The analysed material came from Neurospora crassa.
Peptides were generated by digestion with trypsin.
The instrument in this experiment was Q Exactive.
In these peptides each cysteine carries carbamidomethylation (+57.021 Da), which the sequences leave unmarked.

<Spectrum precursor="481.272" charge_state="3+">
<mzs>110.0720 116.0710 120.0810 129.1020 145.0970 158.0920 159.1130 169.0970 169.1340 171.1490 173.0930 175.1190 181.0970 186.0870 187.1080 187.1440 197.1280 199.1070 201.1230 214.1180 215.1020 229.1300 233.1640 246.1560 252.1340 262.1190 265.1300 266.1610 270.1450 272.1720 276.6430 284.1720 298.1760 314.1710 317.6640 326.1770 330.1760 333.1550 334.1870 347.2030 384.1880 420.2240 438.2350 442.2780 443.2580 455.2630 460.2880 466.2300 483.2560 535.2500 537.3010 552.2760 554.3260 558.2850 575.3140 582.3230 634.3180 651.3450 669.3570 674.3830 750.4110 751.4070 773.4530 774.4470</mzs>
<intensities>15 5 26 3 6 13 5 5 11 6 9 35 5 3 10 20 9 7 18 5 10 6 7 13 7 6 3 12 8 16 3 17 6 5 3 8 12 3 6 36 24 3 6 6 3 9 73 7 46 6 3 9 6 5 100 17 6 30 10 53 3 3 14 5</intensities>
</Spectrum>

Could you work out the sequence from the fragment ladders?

Precursor record: m/z 481.272 | charge 3+ | neutral mass 1440.794 Da.

Reading from the C-terminal end, the y series starts at water plus a proton (19.018):
y1 175.1190: +156.1012 = R
y2 246.1560: +71.0370 = A
y3 347.2030: +101.0470 = T
y4 460.2880: +113.0850 = L/I
y5 575.3140: +115.0260 = D
y6 674.3830: +99.0690 = V
y7 773.4530: +99.0700 = V
MH+ - last y ion: 668.35 = an open gap

b ions read from the N-terminal end; the starting point is a proton (1.007):
b2 197.1280: +196.1207 = a gap (could be P + V, in either order)
b3 298.1760: +101.0480 = T
b5 483.2560: +185.0800 = a gap (could be A + N, or G + Q, in either order)
b6 582.3230: +99.0670 = V
b7 669.3570: +87.0340 = S

The steps fix [196.1207 Da]T[185.0800 Da]VSVVDLTAR, where a mass stands for residues that they leave open. L is written for L/I.

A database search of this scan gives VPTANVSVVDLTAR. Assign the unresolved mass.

VP accounts for the 196.1207 gap (calc. 196.121).
AN accounts for the 185.0800 gap (calc. 185.080).
Peptide mass: 1440.794 Da (calculated).

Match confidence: very strong
Annotated peaks: [(575.3140, "y5"), (460.2880, "y4"), (674.3830, "y6"), (483.2560, "b5"), (347.2030, "y3"), (175.1190, "y1"), (651.3450, "b7-H2O"), (384.1880, "PTAN internal"), (582.3230, "b6"), (773.4530, "y7"), (246.1560, "y2"), (158.0920, "y1-NH3"), (330.1760, "y3-NH3"), (169.1340, "a2"), (215.1020, "VD internal"), (187.1080, "VS internal"), (669.3570, "b7"), (455.2630, "a5"), (173.0930, "TA internal"), (197.1280, "b2"), (270.1450, "PTA internal"), (199.1070, "PT internal"), (466.2300, "b5-NH3"), (252.1340, "PTA-H2O internal"), (229.1300, "y2-NH3"), (554.3260, "a6"), (442.2780, "y4-H2O"), (298.1760, "b3"), (145.0970, "TA-CO internal"), (169.0970, "VS-H2O internal"), (159.1130, "VS-CO internal"), (181.0970, "PT-H2O internal"), (214.1180, "NV internal"), (314.1710, "VVD internal"), (558.2850, "y5-NH3"), (443.2580, "y4-NH3"), (750.4110, "b8-H2O"), (186.0870, "AN internal"), (537.3010, "y10^2")]